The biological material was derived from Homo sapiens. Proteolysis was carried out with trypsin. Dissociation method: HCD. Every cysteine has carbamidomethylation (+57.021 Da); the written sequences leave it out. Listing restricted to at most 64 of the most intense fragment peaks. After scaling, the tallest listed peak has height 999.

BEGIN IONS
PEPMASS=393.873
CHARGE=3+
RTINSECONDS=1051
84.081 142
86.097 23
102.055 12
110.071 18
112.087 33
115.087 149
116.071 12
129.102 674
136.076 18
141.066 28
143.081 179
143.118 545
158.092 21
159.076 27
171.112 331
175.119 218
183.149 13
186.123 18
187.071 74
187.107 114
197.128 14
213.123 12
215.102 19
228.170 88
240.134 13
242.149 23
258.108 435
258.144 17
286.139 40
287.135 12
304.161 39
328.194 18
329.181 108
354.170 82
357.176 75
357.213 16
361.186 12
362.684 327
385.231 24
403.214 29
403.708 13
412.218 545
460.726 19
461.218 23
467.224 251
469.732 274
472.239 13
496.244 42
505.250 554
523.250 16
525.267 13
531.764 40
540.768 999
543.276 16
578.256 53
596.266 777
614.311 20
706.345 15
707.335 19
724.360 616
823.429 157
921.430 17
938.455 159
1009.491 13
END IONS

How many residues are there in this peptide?
Residue count: 10.

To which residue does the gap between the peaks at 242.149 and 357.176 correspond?
The two peaks differ by 115.027; this matches aspartate (D), residue mass 115.027.

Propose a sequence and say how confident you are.
VAADVKEYER - 99%

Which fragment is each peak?
540.768 [y9++], 596.266 [y4], 724.360 [y5], 505.250 [y8++], 143.118 [a2], 412.218 [y6++], 258.108 [int(AAD)], 171.112 [b2], 362.684 [y5++], 469.732 [y7++], 467.224 [y3], 175.119 [y1], 143.081 [int(AA)], 938.455 [y7], 823.429 [y6], 115.087 [int(AA-CO)], 84.081 [immonium K-NH3], 187.107 [int(DV-CO)], 329.181 [a4], 228.170 [int(VK)], 354.170 [y5-NH3++], 357.176 [b4], 187.071 [int(AD)], 578.256 [y4-H2O], 496.244 [y8-H2O++], 286.139 [int(ADV)], 531.764 [y9-H2O++], 304.161 [y2], 112.087 [immonium R-NH3], 403.214 [y6-H2O++], 159.076 [int(AD-CO)], 242.149 [b3], 461.218 [y7-NH3++], 158.092 [y1-NH3], 460.726 [y7-H2O++], 215.102 [int(DV)], 707.335 [y5-NH3], 136.076 [immonium Y], 258.144 [int(KE)], 921.430 [y7-NH3], 357.213 [int(VKE)], 706.345 [y5-H2O], 472.239 [int(DVKE)], 1009.491 [y8], 403.708 [y6-NH3++], 240.134 [int(KE-H2O)], 102.055 [immonium E], 287.135 [y2-NH3]

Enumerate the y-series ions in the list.
y1, y2, y3, y4, y5, y6, y7, y8 and y9.